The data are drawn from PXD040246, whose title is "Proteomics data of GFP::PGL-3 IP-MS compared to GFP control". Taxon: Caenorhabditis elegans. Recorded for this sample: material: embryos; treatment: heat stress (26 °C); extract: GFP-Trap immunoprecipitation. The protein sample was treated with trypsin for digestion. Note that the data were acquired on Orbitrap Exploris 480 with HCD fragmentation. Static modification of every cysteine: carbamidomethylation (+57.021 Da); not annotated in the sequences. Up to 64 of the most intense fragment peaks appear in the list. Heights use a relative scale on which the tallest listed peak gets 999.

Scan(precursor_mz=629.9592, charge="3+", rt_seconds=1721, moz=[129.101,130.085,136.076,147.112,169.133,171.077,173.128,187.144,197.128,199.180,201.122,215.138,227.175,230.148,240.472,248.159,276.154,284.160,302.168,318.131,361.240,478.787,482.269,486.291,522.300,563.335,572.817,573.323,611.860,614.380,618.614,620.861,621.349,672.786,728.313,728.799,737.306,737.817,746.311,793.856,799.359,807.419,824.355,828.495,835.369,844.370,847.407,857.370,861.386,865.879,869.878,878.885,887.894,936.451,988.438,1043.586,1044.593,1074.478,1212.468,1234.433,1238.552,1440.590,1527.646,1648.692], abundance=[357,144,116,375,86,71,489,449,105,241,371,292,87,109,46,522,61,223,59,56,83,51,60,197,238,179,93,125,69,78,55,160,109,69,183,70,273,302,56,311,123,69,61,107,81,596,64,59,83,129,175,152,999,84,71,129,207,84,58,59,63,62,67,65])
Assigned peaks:
mz,ion
129.101,y1-H2O
130.085,y1-NH3
147.112,y1
173.128,a2
187.144,TL-CO internal
197.128,TL-H2O internal
201.122,b2
215.138,TL internal
230.148,y2-H2O
248.159,y2
284.160,b3-H2O
302.168,b3
361.240,y3
563.335,y5
672.786,y11++
728.313,y12-H2O++
728.799,y12-NH3++
737.306,y12++
793.856,y13++
807.419,y7
824.355,b7
835.369,y14-H2O++
844.370,y14++
878.885,y15-H2O++
887.894,y15++
936.451,y8
1527.646,b13
First choice: ISTLEEEQEEDTTITK and a sodium ion in place of a proton (+21.982 Da), position not fixed by the fragments [90%]
Source protein: Guanyl-specific ribonuclease pgl-3 (pgl-3, G5EBV6); Position in protein: 556-571